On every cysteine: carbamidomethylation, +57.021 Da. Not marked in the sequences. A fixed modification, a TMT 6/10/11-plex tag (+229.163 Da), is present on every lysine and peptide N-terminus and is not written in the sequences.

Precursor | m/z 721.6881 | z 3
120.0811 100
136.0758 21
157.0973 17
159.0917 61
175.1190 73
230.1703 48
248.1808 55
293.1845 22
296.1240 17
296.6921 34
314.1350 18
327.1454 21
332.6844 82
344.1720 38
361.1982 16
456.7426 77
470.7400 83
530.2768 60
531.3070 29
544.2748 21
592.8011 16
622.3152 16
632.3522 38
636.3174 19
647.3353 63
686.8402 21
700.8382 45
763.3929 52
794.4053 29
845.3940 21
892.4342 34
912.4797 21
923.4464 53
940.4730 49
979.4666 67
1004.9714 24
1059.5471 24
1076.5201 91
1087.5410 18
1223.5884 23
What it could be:
* YRDFEFPSEMTGIWR	very high, 99%
Molecular formula: C97[13C]4H144N23[15N]O27S | Mass error: -1.5 ppm | Intensity explained: 79% | Backbone bonds with an ion: 11 of 14 | Protein match: Chloride intracellular channel protein 6 (CLIC6, Q96NY7) | Location: 657-671 | Protein's organism: Homo sapiens | Measured neutral mass: 2162.042 Da
Fragment assignments:
120.0811 → Imm-F
136.0758 → Imm-Y
159.0917 → Imm-W
175.1190 → y1+
230.1703 → tag ion
296.1240 → int PSE-H2O
314.1350 → int PSE
332.6844 → b3++
344.1720 → y2-NH3+
361.1982 → y2+
470.7400 → b5++
531.3070 → y4+
544.2748 → b6++
592.8011 → b7++
632.3522 → y5+
636.3174 → b8++
647.3353 → b3-NH3+
700.8382 → b9++
763.3929 → y6+
794.4053 → b4-NH3+
845.3940 → b12++
892.4342 → y7+
912.4797 → a5+
923.4464 → b5-NH3+
940.4730 → b5+
979.4666 → y8+
1059.5471 → a6+
1076.5201 → y9+
1087.5410 → b6+
1223.5884 → y10+

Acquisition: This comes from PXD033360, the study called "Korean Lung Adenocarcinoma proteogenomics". The sample under study is from Homo sapiens. Conditions of this sample: material: lung tissue; clinical group: never-smoker lung adenocarcinoma without EGFR or ALK alteration; extract: tryptic peptides, high-pH reversed-phase fraction, global proteome; fraction: 23. The protease used was trypsin. Instrument and fragmentation method: Q Exactive, HCD.